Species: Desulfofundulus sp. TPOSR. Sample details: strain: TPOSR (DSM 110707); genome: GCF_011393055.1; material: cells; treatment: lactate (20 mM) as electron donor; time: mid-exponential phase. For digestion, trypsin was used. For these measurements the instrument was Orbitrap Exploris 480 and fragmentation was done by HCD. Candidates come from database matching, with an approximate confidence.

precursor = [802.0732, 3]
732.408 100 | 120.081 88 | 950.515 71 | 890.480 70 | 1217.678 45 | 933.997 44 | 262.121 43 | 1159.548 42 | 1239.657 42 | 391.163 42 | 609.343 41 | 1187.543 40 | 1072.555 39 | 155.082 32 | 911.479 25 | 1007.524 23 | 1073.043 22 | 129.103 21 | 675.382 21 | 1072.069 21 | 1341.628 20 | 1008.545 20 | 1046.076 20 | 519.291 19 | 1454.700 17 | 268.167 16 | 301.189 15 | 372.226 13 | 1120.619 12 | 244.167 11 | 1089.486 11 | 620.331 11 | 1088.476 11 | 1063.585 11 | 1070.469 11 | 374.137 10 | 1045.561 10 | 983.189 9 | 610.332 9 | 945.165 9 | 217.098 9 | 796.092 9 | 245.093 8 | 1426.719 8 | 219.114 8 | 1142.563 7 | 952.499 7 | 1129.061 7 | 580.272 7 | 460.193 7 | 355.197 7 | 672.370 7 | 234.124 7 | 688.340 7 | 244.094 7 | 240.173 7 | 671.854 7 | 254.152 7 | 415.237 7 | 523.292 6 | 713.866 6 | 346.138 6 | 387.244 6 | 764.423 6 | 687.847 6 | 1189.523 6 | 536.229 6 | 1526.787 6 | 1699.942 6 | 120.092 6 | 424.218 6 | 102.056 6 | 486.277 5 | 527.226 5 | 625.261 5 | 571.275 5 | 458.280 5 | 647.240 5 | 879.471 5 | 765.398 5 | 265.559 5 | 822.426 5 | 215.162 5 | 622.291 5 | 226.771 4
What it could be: none found
Measured neutral mass: 2403.198 Da